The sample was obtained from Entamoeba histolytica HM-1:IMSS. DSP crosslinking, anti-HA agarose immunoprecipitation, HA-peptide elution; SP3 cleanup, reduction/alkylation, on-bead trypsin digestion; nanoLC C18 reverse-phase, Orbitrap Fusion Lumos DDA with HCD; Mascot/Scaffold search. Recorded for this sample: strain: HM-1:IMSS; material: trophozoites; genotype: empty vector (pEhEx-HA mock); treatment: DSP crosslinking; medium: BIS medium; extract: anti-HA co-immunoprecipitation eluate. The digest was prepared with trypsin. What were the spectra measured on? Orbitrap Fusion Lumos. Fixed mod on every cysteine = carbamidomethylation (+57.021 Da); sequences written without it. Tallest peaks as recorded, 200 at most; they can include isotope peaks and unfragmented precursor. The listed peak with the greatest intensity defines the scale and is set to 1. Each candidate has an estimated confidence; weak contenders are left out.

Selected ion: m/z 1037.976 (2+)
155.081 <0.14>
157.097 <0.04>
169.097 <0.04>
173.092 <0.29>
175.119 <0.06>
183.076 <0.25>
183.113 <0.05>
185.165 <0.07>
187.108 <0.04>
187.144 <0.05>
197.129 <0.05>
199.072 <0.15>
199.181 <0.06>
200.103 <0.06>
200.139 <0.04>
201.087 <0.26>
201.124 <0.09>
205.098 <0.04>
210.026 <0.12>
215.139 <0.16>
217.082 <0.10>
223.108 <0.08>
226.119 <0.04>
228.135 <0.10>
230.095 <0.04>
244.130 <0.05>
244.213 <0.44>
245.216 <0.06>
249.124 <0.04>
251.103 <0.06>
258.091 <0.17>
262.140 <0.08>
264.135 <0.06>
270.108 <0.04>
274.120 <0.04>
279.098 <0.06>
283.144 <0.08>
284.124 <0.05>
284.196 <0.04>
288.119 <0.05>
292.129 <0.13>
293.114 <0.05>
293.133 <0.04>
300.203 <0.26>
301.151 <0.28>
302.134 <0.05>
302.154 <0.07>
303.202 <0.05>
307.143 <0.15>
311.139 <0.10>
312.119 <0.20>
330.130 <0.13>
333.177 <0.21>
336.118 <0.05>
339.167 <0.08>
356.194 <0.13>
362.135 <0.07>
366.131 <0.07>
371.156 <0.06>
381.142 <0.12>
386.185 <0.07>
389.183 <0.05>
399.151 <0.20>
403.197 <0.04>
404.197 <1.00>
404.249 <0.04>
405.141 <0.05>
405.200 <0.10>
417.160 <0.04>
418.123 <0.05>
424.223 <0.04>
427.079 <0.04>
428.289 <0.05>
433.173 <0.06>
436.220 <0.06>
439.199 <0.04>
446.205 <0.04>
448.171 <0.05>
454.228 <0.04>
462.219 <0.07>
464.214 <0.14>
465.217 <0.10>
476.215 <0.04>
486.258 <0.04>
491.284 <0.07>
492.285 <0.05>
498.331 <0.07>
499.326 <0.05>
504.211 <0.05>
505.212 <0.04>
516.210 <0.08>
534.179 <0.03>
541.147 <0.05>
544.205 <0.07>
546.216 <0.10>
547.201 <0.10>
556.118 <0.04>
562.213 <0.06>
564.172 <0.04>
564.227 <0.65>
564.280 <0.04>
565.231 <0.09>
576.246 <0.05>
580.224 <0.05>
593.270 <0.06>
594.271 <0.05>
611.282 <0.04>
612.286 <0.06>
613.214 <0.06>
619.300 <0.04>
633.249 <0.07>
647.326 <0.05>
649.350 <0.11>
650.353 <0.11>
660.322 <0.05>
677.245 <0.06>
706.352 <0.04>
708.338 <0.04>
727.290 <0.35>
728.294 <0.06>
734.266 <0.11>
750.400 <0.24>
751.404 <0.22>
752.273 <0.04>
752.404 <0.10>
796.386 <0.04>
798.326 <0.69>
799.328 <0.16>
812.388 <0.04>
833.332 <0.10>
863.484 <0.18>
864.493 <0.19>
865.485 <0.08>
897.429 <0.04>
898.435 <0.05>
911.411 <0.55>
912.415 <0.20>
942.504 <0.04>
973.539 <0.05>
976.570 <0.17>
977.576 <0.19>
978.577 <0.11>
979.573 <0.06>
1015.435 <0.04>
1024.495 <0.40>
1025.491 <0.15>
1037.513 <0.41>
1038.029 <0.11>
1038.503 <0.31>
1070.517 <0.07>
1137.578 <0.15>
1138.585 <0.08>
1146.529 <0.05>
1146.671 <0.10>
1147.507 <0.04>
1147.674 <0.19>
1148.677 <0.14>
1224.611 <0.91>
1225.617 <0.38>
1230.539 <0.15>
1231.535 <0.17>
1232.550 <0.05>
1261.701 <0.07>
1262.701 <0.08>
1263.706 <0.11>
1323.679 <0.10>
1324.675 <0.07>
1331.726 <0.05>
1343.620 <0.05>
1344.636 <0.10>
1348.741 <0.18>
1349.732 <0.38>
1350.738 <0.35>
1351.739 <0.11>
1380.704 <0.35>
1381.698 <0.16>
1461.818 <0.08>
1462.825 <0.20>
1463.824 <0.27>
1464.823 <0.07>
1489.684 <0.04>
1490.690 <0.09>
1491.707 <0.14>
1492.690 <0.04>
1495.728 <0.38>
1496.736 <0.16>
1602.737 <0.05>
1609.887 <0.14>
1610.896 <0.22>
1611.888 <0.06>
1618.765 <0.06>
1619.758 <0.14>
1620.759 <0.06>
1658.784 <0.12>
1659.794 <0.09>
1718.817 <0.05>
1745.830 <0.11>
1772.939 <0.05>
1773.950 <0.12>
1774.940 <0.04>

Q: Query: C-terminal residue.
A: That is lysine (K).

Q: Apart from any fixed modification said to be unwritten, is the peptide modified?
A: Yes, list deamidation on N6.

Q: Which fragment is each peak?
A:
ion	m/z
y2 +CK	307.143
y3 +P	404.197
y4 +C	564.227
y5 +Y	727.290
y6 +A	798.326
y7 +I	911.411
y8 +I	1024.495
y9 +L	1137.578
y10 +S	1224.611
y11 +V	1323.679
y12 +G	1380.704
y13 +N(deam)	1495.728
y14 +Y	1658.784
y15 +S	1745.830
b2 +EA	201.087
b3 +E	330.130
b4 +S	417.160
b5 +Y	580.224
b7 +N(deam)G	752.273
y3-H2O	386.185
y4-H2O	546.216
y4-NH3	547.201
b2-H2O	183.076
b3-H2O	312.119
b4-H2O	399.151
b5-H2O	562.213
b6-H2O	677.245
b7-H2O	734.266
b8-H2O	833.332
b11-H2O	1146.529
b11-NH3	1147.507
a2	173.092
a3	302.134
int GV	157.097
int VS-H2O	169.097
int SL-H2O	183.113
int VS	187.108
int ES-H2O	199.072
int SL	201.124
int ES	217.082
int SY-CO	223.108
int GVS-H2O	226.119
int CP-CO	230.095
int GVS	244.130
int SY	251.103
int CP	258.091
int AES-H2O	270.108
int YN(deam)	279.098
int AES	288.119
int YN(deam)G	336.118
int SYN(deam)	366.131
int CPC	418.123
y3 iso1	405.200
y4 iso1	565.231
y5 iso1	728.294
y6 iso1	799.328
y7 iso1	912.415
y8 iso1	1025.491
y9 iso1	1138.585
y10 iso1	1225.617
y11 iso1	1324.675
y12 iso1	1381.698
y13 iso1	1496.736
y14 iso1	1659.794

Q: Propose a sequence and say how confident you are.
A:
* EAESYN(deam)GVSLIIAYCPCK: almost certain

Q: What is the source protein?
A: pyruvate dehydrogenase (NADP(+)) (EHI_051060, C4LTX6), residues 1049 to 1066.

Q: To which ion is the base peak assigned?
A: The annotation at m/z 404.197 is y3, which stands for the last 3 residues (PCK), charge 1+.